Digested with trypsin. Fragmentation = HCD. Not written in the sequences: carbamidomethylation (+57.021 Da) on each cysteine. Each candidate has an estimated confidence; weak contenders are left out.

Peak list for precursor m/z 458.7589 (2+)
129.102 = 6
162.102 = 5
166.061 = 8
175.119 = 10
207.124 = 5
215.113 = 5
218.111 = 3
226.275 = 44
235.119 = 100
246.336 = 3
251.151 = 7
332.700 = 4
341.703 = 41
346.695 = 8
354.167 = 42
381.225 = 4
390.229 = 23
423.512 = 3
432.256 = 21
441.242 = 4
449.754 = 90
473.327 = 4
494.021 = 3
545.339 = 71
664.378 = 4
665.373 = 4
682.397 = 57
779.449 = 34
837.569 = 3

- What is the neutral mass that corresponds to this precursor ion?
  915.503 Da = 2 × (m/z − 1.00728).

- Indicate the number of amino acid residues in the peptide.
  Peptide length = 8 residues.

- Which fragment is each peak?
  175.12 y1 +R, 432.26 y4 +SIG, 545.34 y5 +L, 682.40 y6 +H, 341.70 y6++, 779.45 y7 +P, 390.23 y7++, 235.12 b2 +HP, 215.11 y2-NH3, 665.37 y6-NH3, 332.70 y6-H2O++, 381.23 y7-H2O++, 354.17 b3-H2O, 207.12 a2, 449.75 p-H2O++, 251.15 int. HL

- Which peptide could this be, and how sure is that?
  HPHLSIGR 0.99